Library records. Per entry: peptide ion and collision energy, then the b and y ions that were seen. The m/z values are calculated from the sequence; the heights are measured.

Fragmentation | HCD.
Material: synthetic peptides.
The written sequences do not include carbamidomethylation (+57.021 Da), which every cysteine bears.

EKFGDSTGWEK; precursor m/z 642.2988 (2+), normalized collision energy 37
147.113 = 538 (y1)
258.145 = 999 (b2)
276.155 = 512 (y2)
405.213 = 487 (b3)
462.235 = 512 (y3)
519.256 = 692 (y4)
577.262 = 51 (b5)
577.777 = 128 (y10++)
620.304 = 333 (y5)
707.336 = 640 (y6)
822.363 = 230 (y7)
879.384 = 897 (y8)
1008.442 = 128 (b9)
1026.453 = 973 (y9)

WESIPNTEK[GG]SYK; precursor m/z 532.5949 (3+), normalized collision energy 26
147.113 = 90 (y1)
310.176 = 50 (y2)
316.129 = 210 (b2)
397.208 = 120 (y3)
403.161 = 60 (b3)
435.222 = 100 (y6++)
516.245 = 80 (b4)
540.770 = 999 (y8++)
597.312 = 50 (y9++)
639.346 = 280 (y4)
640.828 = 100 (y10++)
705.349 = 90 (y11++)
727.341 = 50 (b6)
768.389 = 200 (y5)
869.436 = 210 (y6)
983.479 = 60 (y7)
1080.532 = 220 (y8)

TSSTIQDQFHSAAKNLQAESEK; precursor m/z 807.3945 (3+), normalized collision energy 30
147.113 = 154 (y1)
189.087 = 538 (b2)
363.187 = 230 (y3)
377.167 = 38 (b4)
492.230 = 77 (y4)
563.267 = 269 (y5)
638.331 = 154 (y12++)
691.326 = 192 (y6)
706.860 = 230 (y13++)
780.394 = 192 (y14++)
804.410 = 77 (y7)
844.424 = 307 (y15++)
901.937 = 730 (y16++)
918.453 = 269 (y8)
965.966 = 999 (y17++)
1022.508 = 692 (y18++)
1046.548 = 77 (y9)
1073.032 = 461 (y19++)
1116.548 = 692 (y20++)
1160.064 = 77 (y21++)
1188.622 = 77 (y11)
1275.654 = 154 (y12)
1412.713 = 77 (y13)

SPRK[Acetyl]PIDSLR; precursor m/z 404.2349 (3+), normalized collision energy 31
175.119 = 180 (y1)
185.092 = 20 (b2)
256.153 = 430 (b4++)
288.203 = 50 (y2)
304.679 = 220 (b5++)
341.193 = 120 (b3)
350.703 = 20 (y6++)
375.235 = 480 (y3)
490.262 = 999 (y4)
511.299 = 579 (b4)
513.806 = 90 (y8++)
562.333 = 170 (y9++)
603.346 = 160 (y5)
700.399 = 100 (y6)
721.436 = 10 (b6)
870.504 = 10 (y7)

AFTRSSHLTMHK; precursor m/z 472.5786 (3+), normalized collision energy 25
147.113 = 370 (y1)
219.113 = 100 (b2)
284.172 = 130 (y2)
315.176 = 90 (y5++)
383.705 = 90 (y6++)
394.196 = 999 (b7++)
415.212 = 100 (y3)
427.221 = 20 (y7++)
450.738 = 340 (b8++)
476.262 = 20 (b4)
501.262 = 310 (b9++)
516.260 = 569 (y4)
548.788 = 40 (y9++)
563.294 = 20 (b5)
566.782 = 150 (b10++)
599.311 = 709 (y10++)
629.344 = 470 (y5)
635.311 = 509 (b11++)
650.326 = 220 (b6)
672.846 = 220 (y11++)
766.403 = 20 (y6)
787.385 = 350 (b7)
900.469 = 40 (b8)
1001.516 = 30 (b9)
1132.557 = 200 (b10)